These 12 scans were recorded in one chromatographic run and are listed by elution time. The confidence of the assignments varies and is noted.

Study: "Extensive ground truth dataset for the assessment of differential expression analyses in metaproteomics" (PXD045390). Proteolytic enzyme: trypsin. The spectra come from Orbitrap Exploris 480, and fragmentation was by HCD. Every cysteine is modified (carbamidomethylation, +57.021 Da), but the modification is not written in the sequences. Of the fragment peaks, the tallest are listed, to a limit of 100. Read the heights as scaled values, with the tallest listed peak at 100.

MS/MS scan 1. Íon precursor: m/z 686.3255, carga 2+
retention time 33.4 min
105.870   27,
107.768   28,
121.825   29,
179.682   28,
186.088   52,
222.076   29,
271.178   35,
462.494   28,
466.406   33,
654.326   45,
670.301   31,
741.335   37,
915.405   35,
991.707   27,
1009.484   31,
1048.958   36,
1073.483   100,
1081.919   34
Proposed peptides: {"GGAISASSAHM[+15.9949]NPR": "90%"}
Bonds covered: 5 of 13
Neutral mass: 1370.636 Da
Ion assignments: 670.30 -> y5 | 741.34 -> y6 | 915.41 -> y8 | 1073.48 -> y10 | 186.09 -> b3 | 654.33 -> prec-64(2+)

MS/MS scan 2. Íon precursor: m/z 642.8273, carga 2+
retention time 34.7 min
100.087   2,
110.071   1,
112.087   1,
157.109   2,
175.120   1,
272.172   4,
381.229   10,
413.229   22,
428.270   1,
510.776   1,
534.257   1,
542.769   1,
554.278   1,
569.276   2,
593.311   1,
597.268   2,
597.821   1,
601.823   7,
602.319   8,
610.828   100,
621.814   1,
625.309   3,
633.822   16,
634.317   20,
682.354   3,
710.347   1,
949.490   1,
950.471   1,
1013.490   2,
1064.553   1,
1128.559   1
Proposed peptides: {"LSGSDHIM[+15.9949]RPR": "99%"}
Bonds covered: 7 of 10
Neutral mass: 1283.640 Da
Ion assignments: 175.12 -> y1 | 272.17 -> y2 | 428.27 -> y3 | 413.23 -> y6(2+) | 542.77 -> y9(2+) | 597.27 -> b6 | 710.35 -> b7 | 1013.49 -> b9 | 157.11 -> y1-18 | 381.23 -> y6-64(2+) | 534.26 -> y9-17(2+) | 949.49 -> b9-64 | 682.35 -> a7 | 610.83 -> prec-64(2+) | 633.82 -> prec-18(2+) | 634.32 -> prec-17(2+) | 110.07 -> imm(H) | 112.09 -> imm(R-17)

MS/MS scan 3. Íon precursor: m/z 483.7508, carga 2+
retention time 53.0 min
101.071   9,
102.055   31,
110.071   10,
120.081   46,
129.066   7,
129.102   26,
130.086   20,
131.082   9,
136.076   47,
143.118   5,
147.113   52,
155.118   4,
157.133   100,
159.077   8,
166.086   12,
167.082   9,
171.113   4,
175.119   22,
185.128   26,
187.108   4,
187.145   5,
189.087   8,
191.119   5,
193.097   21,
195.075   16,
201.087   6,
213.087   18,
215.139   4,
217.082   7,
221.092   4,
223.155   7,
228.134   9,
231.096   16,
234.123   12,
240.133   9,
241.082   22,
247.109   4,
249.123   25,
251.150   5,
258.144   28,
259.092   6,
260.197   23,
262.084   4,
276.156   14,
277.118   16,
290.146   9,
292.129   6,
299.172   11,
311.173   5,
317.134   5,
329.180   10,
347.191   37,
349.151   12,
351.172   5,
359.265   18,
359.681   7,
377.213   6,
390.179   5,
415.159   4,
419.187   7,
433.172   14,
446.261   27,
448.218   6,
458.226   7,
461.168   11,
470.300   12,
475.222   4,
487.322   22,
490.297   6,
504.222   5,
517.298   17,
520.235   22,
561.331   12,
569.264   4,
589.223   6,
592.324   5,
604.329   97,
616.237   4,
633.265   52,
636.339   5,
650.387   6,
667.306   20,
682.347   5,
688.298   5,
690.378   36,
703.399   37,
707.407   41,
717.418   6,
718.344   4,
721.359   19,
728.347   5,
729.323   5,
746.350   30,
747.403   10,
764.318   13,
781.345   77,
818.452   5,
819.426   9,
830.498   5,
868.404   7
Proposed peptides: {"FEEALTTR": "90%", "EEGYQVLK at M+1": "5%"}
Bonds covered: 6 of 7
Neutral mass: 965.487 Da
Ion assignments (first sequence): 175.12 -> y1 | 377.21 -> y3 | 490.30 -> y4 | 561.33 -> y5 | 690.38 -> y6 | 819.43 -> y7 | 277.12 -> b2 | 249.12 -> a2 | 102.06 -> imm(E) | 120.08 -> imm(F)
Likely interfering peptide: M[+15.9949]NKNELVSAVAEK (3+), giving 147.11 -> y1 | 262.08 -> b2 | 276.16 -> y2 | 347.19 -> y3 | 390.18 -> b3 | 446.26 -> y4 | 504.22 -> b4 | 517.30 -> y5 | 604.33 -> y6 | 633.27 -> b5 | 703.40 -> y7 | 746.35 -> b6

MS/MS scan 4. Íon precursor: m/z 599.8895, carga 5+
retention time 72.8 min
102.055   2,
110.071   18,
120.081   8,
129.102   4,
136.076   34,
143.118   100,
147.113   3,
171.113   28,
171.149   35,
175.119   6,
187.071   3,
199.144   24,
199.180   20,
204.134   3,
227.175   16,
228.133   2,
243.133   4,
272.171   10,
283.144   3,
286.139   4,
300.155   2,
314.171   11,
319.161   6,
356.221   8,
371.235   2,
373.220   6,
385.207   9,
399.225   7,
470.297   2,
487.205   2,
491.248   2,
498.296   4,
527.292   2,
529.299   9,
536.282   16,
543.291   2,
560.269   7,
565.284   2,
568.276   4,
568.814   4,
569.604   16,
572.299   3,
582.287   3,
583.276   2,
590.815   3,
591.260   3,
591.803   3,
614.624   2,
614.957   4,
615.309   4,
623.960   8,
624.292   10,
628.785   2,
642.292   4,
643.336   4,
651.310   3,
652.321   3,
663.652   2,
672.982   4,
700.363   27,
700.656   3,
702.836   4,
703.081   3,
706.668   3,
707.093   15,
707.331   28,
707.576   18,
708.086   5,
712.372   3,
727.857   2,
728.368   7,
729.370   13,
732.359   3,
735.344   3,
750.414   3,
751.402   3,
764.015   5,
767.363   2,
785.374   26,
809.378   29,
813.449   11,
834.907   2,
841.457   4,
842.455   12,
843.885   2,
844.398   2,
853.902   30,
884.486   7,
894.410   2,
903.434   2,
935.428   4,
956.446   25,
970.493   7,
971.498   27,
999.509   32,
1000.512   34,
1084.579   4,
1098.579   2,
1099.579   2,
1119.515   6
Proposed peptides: {"AVGGEDRNPVRPQFTDHYFTGDYPTR": "90%"}
Bonds covered: 10 of 25
Neutral mass: 2994.411 Da
Ion assignments: 175.12 -> y1 | 373.22 -> y3 | 536.28 -> y4 | 651.31 -> y5 | 809.38 -> y7 | 956.45 -> y8 | 1119.52 -> y9 | 628.79 -> y10(2+) | 171.11 -> b2 | 228.13 -> b3 | 143.12 -> a2 | 102.06 -> imm(E) | 110.07 -> imm(H) | 120.08 -> imm(F) | 136.08 -> imm(Y)
Likely interfering peptide: ILEINENVPR (2+), giving 227.18 -> b2 | 272.17 -> y2 | 356.22 -> b3 | 728.37 -> y6 | 841.46 -> y7 | 970.49 -> y8

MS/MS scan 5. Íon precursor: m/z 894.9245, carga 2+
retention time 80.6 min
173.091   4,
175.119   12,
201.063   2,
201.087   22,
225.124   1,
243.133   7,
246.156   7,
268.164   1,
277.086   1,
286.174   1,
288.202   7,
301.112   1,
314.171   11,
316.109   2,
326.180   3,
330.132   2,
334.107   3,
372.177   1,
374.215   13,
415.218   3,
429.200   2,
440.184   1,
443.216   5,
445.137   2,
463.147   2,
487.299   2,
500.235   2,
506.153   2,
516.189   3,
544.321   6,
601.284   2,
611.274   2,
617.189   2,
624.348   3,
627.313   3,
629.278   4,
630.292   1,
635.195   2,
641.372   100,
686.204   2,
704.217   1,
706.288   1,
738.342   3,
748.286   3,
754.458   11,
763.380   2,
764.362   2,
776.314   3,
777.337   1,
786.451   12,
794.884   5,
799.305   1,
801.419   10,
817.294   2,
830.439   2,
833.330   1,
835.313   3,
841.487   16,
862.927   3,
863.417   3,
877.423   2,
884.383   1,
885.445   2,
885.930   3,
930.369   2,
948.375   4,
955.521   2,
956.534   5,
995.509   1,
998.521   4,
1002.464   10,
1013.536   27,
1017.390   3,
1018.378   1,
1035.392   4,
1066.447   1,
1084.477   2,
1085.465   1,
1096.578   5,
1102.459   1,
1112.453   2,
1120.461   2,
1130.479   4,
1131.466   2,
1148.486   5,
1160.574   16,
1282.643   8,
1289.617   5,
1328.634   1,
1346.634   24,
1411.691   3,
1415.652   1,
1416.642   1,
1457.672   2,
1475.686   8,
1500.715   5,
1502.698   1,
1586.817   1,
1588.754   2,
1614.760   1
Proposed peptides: {"AEIEGEM[+15.9949]GDSLPGLQAR": "99%"}
Bonds covered: 15 of 16
Neutral mass: 1787.834 Da
Ion assignments: 175.12 -> y1 | 246.16 -> y2 | 374.22 -> y3 | 487.30 -> y4 | 544.32 -> y5 | 641.37 -> y6 | 754.46 -> y7 | 841.49 -> y8 | 1013.54 -> y10 | 1160.57 -> y11 | 1289.62 -> y12 | 1346.63 -> y13 | 1475.69 -> y14 | 738.34 -> y14(2+) | 1588.75 -> y15 | 794.88 -> y15(2+) | 201.09 -> b2 | 314.17 -> b3 | 443.22 -> b4 | 500.24 -> b5 | 629.28 -> b6 | 776.31 -> b7 | 833.33 -> b8 | 1035.39 -> b10 | 1148.49 -> b11 | 624.35 -> y6-17 | 1096.58 -> y11-64 | 1282.64 -> y13-64 | 1328.63 -> y13-18 | 1411.69 -> y14-64 | 1457.67 -> y14-18 | 611.27 -> b6-18 | 1017.39 -> b10-18 | 1084.48 -> b11-64 | 1130.48 -> b11-18 | 173.09 -> a2 | 286.17 -> a3 | 415.22 -> a4 | 601.28 -> a6 | 862.93 -> prec-64(2+) | 885.93 -> prec-18(2+) | 225.12 -> EI-18 internal | 243.13 -> EI internal | 268.16 -> LPG internal | 277.09 -> EM[+15.9949] internal | 334.11 -> GEM[+15.9949] internal | 372.18 -> EIE internal | 429.20 -> EIEG internal | 463.15 -> EGEM[+15.9949] internal

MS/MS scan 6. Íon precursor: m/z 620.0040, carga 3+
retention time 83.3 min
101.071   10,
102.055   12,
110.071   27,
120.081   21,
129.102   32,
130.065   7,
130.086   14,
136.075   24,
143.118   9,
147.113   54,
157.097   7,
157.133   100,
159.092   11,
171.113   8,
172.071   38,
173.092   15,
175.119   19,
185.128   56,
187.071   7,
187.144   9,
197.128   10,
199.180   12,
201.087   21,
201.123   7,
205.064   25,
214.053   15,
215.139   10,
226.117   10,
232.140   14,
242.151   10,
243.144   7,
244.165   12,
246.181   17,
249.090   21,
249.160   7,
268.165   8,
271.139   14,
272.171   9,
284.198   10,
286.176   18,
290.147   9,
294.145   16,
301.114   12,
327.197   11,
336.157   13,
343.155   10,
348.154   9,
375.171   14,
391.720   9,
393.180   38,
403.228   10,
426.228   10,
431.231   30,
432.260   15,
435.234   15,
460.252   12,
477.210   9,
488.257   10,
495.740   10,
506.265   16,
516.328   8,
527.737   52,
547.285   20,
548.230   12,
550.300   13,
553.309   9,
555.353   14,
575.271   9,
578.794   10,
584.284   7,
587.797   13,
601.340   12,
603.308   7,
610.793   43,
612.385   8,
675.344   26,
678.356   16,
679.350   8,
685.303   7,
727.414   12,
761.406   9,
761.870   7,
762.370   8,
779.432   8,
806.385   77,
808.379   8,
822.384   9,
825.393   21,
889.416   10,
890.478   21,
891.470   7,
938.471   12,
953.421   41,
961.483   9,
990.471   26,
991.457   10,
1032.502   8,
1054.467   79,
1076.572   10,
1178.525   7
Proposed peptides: {"RLFVHESVYDQLVPR": "90%"}
Bonds covered: 9 of 14
Neutral mass: 1856.990 Da
Ion assignments: 175.12 -> y1 | 272.17 -> y2 | 612.39 -> y5 | 727.41 -> y6 | 890.48 -> y7 | 1076.57 -> y9 | 603.31 -> y10(2+) | 516.33 -> b4 | 327.20 -> b5(2+) | 391.72 -> b6(2+) | 435.23 -> b7(2+) | 426.23 -> b7-18(2+) | 101.07 -> imm(Q) | 102.06 -> imm(E) | 110.07 -> imm(H) | 120.08 -> imm(F) | 136.08 -> imm(Y)
Likely interfering peptide: ALTM[+15.9949]MQDWVK (2+), giving 147.11 -> y1 | 185.13 -> b2 | 246.18 -> y2 | 286.18 -> b3 | 432.26 -> y3 | 547.29 -> y4 | 675.34 -> y5 | 806.39 -> y6 | 953.42 -> y7 | 1054.47 -> y8

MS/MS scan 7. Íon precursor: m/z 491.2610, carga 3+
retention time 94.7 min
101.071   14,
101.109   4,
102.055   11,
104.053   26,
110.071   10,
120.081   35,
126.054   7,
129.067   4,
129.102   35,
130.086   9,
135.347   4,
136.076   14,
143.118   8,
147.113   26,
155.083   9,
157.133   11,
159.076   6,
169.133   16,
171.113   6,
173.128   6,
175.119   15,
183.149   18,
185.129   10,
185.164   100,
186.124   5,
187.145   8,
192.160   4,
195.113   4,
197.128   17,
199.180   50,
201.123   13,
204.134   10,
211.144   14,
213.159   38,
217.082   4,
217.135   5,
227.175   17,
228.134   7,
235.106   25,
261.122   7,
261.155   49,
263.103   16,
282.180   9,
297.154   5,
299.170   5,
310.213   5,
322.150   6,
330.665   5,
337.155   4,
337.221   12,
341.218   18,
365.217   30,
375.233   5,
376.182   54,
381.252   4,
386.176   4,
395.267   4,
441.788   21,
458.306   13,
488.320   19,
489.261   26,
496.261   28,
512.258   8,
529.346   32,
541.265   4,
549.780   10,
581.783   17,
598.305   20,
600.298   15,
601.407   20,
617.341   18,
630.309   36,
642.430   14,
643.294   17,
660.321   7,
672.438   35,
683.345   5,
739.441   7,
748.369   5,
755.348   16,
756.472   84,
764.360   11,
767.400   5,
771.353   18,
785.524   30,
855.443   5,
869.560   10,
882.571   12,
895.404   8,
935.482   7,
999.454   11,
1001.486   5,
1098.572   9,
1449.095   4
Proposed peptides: {"LVPPGIMM[+15.9949]QIDGGK": "60%", "LVPPGIM[+15.9949]MQIDGGK": "35%"}
Protein match: Invasion-associated protein (RL2390, Q1MGN9)
Neutral mass: 1470.761 Da
Ion assignments (first sequence): 147.11 -> y1 | 204.13 -> y2 | 261.16 -> y3 | 376.18 -> y4 | 489.26 -> y5 | 764.36 -> y7 | 895.40 -> y8 | 581.78 -> y11(2+) | 630.31 -> y12(2+) | 213.16 -> b2 | 310.21 -> b3 | 855.44 -> b8 | 129.10 -> y1-18 | 130.09 -> y1-17 | 186.12 -> y2-18 | 600.30 -> y6-17 | 549.78 -> y11-64(2+) | 598.31 -> y12-64(2+) | 185.16 -> a2 | 365.22 -> PPGI internal | 496.26 -> PPGIM internal | 643.29 -> PPGIMM[+15.9949] internal | 101.07 -> imm(Q) | 101.11 -> imm(K) | 104.05 -> imm(M)
Likely interfering peptide: IINLAVLAR (2+), giving 175.12 -> y1 | 227.18 -> b2 | 341.22 -> b3 | 458.31 -> y4 | 529.35 -> y5 | 642.43 -> y6 | 756.47 -> y7 | 869.56 -> y8

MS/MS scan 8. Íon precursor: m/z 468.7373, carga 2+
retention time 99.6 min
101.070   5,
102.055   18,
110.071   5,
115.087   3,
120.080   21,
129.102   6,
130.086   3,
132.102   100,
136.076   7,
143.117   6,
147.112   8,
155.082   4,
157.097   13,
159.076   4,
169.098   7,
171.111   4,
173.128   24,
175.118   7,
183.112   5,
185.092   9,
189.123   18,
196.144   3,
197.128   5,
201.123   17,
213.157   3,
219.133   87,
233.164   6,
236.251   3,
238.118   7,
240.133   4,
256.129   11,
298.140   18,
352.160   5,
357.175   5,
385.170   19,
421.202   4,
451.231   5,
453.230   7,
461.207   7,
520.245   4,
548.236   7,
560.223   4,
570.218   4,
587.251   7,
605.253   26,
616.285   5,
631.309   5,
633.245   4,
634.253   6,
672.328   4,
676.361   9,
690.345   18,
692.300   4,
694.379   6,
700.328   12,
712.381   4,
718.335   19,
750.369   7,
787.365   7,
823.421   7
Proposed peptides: {"SPAEYGLSL": "99%"}
Bonds covered: 7 of 8
Neutral mass: 935.460 Da
Ion assignments: 132.10 -> y1 | 219.13 -> y2 | 185.09 -> b2 | 256.13 -> b3 | 385.17 -> b4 | 548.24 -> b5 | 605.25 -> b6 | 718.34 -> b7 | 201.12 -> y2-18 | 238.12 -> b3-18 | 587.25 -> b6-18 | 700.33 -> b7-18 | 787.37 -> b8-18 | 157.10 -> a2 | 357.18 -> a4 | 690.35 -> a7 | 143.12 -> GL-28 internal | 169.10 -> PA internal | 171.11 -> GL internal | 298.14 -> PAE internal | 631.31 -> PAEYGL internal | 102.06 -> imm(E) | 136.08 -> imm(Y)

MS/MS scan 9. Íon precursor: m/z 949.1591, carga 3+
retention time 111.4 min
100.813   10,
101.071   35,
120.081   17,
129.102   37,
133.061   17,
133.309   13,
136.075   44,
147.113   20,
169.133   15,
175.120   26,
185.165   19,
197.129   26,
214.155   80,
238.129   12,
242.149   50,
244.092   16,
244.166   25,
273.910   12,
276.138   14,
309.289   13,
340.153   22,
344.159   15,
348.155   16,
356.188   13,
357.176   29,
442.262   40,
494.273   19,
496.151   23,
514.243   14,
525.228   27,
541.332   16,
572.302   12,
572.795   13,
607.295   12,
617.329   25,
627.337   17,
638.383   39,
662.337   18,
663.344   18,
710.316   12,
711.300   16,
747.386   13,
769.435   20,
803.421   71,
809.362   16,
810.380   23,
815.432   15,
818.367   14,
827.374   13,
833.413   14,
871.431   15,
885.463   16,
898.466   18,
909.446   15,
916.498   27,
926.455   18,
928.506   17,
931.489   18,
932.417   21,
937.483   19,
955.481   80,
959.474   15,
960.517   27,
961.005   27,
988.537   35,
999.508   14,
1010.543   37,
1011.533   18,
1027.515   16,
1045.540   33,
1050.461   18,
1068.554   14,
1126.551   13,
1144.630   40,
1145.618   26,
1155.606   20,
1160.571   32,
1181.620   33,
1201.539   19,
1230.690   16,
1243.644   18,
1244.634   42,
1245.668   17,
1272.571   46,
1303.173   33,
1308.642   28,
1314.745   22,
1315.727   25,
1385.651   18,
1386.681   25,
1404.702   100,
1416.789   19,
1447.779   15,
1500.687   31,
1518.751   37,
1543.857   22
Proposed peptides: {"YTTLATDGPPKAPYTLSLGEMPVPTPK": "90%"}
Bonds covered: 10 of 26
Neutral mass: 2844.455 Da
Ion assignments: 147.11 -> y1 | 244.17 -> y2 | 442.26 -> y4 | 541.33 -> y5 | 638.38 -> y6 | 769.44 -> y7 | 898.47 -> y8 | 955.48 -> y9 | 1155.61 -> y11 | 815.43 -> y15(2+) | 129.10 -> y1-18 | 937.48 -> y9-18 | 348.16 -> b3-18 | 136.08 -> imm(Y)

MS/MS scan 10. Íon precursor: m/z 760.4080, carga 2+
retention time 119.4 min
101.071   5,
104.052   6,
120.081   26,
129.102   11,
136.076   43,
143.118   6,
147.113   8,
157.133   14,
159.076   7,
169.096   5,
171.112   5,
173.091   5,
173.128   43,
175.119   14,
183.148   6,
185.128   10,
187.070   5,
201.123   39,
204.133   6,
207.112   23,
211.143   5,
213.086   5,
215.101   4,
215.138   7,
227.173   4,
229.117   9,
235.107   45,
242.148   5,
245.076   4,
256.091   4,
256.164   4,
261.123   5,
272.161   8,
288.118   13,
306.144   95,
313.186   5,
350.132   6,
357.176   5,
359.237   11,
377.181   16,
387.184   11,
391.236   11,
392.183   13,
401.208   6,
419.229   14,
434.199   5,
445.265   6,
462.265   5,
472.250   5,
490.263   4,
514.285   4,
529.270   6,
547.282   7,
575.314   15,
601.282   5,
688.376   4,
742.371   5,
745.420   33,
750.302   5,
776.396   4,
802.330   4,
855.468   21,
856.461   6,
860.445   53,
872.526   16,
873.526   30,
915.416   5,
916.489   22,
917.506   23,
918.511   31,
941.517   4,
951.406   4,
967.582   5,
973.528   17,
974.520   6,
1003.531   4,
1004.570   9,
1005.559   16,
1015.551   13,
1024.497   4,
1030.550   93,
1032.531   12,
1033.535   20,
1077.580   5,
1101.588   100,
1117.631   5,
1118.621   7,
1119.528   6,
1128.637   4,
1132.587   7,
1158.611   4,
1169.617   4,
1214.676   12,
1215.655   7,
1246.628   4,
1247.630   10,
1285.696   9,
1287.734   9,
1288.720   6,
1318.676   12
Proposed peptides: {"SFAIAGIDGITDALR": "99%"}
Bonds covered: 10 of 14
Neutral mass: 1518.801 Da
Ion assignments: 175.12 -> y1 | 359.24 -> y3 | 575.31 -> y5 | 745.42 -> y7 | 860.45 -> y8 | 973.53 -> y9 | 1030.55 -> y10 | 1101.59 -> y11 | 1214.68 -> y12 | 1285.70 -> y13 | 235.11 -> b2 | 306.14 -> b3 | 419.23 -> b4 | 490.26 -> b5 | 547.28 -> b6 | 472.25 -> b5-18 | 529.27 -> b6-18 | 207.11 -> a2 | 391.24 -> a4 | 143.12 -> GI-28 internal | 157.13 -> AI-28 internal | 159.08 -> DA-28 internal | 171.11 -> GI internal | 185.13 -> AI internal | 187.07 -> DA internal | 215.14 -> IT internal | 229.12 -> ID internal | 242.15 -> IAG internal | 256.16 -> AIA internal | 288.12 -> TDA internal | 313.19 -> AIAG internal | 357.18 -> AGID internal | 120.08 -> imm(F)
Likely interfering peptide: SLADVDPDIFGAIGK (2+), giving 147.11 -> y1 | 201.12 -> b2 | 204.13 -> y2 | 272.16 -> b3 | 387.18 -> b4 | 601.28 -> b6 | 917.51 -> y9 | 1032.53 -> y10 | 1246.63 -> y12

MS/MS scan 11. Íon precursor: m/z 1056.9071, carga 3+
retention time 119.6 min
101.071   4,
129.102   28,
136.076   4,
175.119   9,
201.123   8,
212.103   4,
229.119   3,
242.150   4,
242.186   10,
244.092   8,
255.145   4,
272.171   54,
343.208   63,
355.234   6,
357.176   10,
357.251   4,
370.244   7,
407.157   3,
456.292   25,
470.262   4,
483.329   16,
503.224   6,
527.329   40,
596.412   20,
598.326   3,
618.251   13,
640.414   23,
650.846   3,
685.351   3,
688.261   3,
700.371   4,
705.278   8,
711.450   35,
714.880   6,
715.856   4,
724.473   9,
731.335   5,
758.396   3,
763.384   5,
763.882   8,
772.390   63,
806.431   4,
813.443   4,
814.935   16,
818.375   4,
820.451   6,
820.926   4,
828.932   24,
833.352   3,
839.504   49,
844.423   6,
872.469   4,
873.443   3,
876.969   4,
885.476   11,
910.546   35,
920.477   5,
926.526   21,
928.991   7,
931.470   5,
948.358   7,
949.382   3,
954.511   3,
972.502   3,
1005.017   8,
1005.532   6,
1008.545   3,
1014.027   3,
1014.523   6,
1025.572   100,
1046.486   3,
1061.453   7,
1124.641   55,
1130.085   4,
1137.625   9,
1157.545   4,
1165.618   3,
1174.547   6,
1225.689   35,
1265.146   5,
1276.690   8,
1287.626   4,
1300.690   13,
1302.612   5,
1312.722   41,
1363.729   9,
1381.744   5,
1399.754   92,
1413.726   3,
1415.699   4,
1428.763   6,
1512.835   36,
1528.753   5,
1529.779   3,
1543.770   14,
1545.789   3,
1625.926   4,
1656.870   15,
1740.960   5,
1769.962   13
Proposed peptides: {"LKAGLIQDSPNYQDIISSTVDAQALALAPR": "99%"}
Bonds covered: 25 of 29
Neutral mass: 3167.699 Da
Ion assignments: 175.12 -> y1 | 272.17 -> y2 | 343.21 -> y3 | 456.29 -> y4 | 527.33 -> y5 | 640.41 -> y6 | 711.45 -> y7 | 910.55 -> y9 | 1025.57 -> y10 | 1124.64 -> y11 | 1225.69 -> y12 | 1312.72 -> y13 | 1399.75 -> y14 | 1512.84 -> y15 | 1625.93 -> y16 | 1740.96 -> y17 | 242.19 -> b2 | 370.24 -> b4 | 483.33 -> b5 | 596.41 -> b6 | 724.47 -> b7 | 839.50 -> b8 | 926.53 -> b9 | 1137.63 -> b11 | 1300.69 -> b12 | 650.85 -> b12(2+) | 714.88 -> b13(2+) | 1543.77 -> b14 | 772.39 -> b14(2+) | 1656.87 -> b15 | 828.93 -> b15(2+) | 885.48 -> b16(2+) | 928.99 -> b17(2+) | 972.50 -> b18(2+) | 1130.09 -> b21(2+) | 1265.15 -> b24(2+) | 255.15 -> y2-17 | 1008.55 -> y10-17 | 1381.74 -> y14-18 | 763.38 -> b14-18(2+) | 763.88 -> b14-17(2+) | 876.97 -> b16-17(2+) | 920.48 -> b17-17(2+) | 1014.03 -> b19-18(2+) | 1014.52 -> b19-17(2+) | 201.12 -> IS internal | 212.10 -> PN internal | 229.12 -> DI internal | 242.15 -> IQ internal | 244.09 -> QD internal | 355.23 -> LIQ internal | 357.18 -> IQD internal | 407.16 -> YQD internal | 470.26 -> LIQD internal | 503.22 -> PNYQ internal | 618.25 -> PNYQD internal | 731.34 -> PNYQDI internal | 101.07 -> imm(Q) | 136.08 -> imm(Y)

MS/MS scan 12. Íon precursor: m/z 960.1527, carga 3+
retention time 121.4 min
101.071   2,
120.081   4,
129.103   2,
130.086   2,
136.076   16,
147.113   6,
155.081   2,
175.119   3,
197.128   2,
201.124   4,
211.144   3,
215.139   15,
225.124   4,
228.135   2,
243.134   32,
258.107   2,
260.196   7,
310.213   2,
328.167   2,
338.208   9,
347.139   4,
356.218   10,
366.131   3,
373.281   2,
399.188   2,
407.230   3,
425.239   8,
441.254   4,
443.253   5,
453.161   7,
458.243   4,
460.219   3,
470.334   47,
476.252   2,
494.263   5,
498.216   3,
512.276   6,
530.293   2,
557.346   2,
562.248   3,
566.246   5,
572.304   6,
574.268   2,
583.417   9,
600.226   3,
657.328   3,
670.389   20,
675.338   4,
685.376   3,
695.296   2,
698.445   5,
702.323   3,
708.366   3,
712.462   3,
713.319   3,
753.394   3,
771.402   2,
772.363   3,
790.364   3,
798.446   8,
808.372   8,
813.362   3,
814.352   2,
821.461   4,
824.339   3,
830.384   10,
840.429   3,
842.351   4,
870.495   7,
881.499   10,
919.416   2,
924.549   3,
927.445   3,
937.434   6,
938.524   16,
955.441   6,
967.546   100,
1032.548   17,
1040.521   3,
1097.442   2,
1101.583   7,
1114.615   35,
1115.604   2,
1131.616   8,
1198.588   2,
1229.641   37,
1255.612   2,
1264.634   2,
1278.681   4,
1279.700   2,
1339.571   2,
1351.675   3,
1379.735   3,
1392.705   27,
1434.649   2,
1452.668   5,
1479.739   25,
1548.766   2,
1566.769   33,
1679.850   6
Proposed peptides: {"M[+15.9949]AQLNQQPLGTGPFTFVAYQPDAVIR": "99%"}
Bonds covered: 16 of 25
Neutral mass: 2877.436 Da
Ion assignments: 175.12 -> y1 | 670.39 -> y6 | 798.45 -> y7 | 1032.55 -> y9 | 1131.62 -> y10 | 1278.68 -> y11 | 1379.74 -> y12 | 347.14 -> b3 | 460.22 -> b4 | 574.27 -> b5 | 702.32 -> b6 | 830.38 -> b7 | 927.45 -> b8 | 1040.52 -> b9 | 1198.59 -> b11 | 1255.61 -> b12 | 155.08 -> b2-64 | 813.36 -> b7-17 | 101.07 -> imm(Q) | 120.08 -> imm(F) | 136.08 -> imm(Y)